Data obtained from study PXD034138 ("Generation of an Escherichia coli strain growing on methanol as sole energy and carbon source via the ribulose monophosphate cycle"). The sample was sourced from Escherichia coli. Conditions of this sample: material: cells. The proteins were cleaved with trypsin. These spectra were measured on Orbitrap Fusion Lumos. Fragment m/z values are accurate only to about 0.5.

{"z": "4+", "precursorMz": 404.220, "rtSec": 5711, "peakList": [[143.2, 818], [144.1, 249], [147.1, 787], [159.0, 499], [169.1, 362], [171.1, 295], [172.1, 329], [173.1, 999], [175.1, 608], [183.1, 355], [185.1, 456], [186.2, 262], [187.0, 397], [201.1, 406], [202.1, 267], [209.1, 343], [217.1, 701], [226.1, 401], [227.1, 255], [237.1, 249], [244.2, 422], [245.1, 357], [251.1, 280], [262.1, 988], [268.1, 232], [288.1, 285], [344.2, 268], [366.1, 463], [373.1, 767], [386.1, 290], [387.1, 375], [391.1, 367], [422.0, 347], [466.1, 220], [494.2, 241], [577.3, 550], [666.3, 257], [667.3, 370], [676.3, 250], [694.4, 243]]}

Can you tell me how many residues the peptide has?
14 residues.

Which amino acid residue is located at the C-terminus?
K = lysine.

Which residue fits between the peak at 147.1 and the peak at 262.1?
Difference 115.0, in line with aspartate (D) (residue mass 115.0).

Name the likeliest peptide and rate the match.
* MLSIKDLHVSVEDK | 0.99

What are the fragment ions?
147.1: y1, 262.1: y2, 391.1: y3, 577.3: y5, 676.3: y6, 217.1: a2